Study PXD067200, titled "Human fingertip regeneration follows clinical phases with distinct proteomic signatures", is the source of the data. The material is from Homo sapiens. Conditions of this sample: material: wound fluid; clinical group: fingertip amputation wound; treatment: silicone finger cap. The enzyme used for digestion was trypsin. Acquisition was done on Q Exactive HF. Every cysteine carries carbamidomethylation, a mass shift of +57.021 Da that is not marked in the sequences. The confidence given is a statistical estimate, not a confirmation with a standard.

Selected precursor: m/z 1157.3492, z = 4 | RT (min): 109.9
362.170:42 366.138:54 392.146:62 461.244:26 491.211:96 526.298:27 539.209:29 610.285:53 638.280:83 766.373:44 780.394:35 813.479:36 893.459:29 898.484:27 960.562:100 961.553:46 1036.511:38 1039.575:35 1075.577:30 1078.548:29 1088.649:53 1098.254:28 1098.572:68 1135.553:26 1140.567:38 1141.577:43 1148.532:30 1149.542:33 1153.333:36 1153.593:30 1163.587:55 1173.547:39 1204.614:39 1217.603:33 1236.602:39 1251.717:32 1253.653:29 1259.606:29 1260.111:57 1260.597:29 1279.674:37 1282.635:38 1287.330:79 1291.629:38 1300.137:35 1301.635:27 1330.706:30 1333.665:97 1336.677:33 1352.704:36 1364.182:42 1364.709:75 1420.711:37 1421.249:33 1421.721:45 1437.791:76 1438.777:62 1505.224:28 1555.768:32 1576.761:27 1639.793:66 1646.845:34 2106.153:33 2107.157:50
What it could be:
  VFDEFKPLVEEPQNLIKQNCELFEQLGEYKFQNALLVR picked at isotope +1	0.80
  another sequence or form	0.20
Observed mass: 4625.368 Da (M+1 peak)
Ion assignments:
813.48  y7
960.56  y8 +F
1088.65  y9 +K
1251.72  y10 +Y
1437.79  y12 +GE
1300.14  y21^2
1364.18  y22^2 +K
1646.85  y27^2
1098.25  y27^3
1287.33  y32^3
362.17  b3 +VFD
491.21  b4 +E
638.28  b5 +F
766.37  b6 +K
1075.58  b9 +PLV
1204.61  b10 +E
1333.67  b11 +E
893.46  b15^2
1291.63  y21-17^2
610.29  a5
392.15  FDE internal
539.21  FDEF internal